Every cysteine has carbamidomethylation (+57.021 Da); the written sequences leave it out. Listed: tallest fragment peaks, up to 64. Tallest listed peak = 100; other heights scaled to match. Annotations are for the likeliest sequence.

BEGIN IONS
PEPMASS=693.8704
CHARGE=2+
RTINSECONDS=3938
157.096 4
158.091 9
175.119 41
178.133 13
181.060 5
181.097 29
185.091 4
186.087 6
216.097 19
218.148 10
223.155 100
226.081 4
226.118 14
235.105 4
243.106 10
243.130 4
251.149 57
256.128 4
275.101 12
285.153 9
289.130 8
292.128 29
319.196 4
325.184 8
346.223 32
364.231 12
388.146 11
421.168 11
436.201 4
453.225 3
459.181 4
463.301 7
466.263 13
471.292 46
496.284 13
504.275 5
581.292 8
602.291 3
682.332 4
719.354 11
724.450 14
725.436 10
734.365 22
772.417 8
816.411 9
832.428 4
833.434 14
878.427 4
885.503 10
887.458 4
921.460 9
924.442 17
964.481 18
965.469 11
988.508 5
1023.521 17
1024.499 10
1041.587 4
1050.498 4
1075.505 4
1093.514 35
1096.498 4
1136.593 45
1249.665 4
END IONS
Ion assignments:
* 218.148 = y2
* 223.155 = a2
* 251.149 = b2
* 319.196 = y3
* 346.223 = b3-H2O
* 364.231 = b3
* 459.181 = internal NQTD
* 463.301 = b4
* 466.263 = y4
* 581.292 = y5
* 682.332 = y6
* 924.442 = y8
* 1023.521 = y9
* 1136.593 = y10
* 1249.665 = y11
First choice: HILVNQTDFTAK - 99%
Elemental formula: C62H99N17O19 | Explained intensity: 38%

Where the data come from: Species in the dataset: Alteromonas macleodii and Ruegeria pomeroyi DSS-3. Experimental condition: strain: DSS-3; material: cells; medium: acetate. Digestion: trypsin. Instrument for these spectra: Orbitrap Fusion.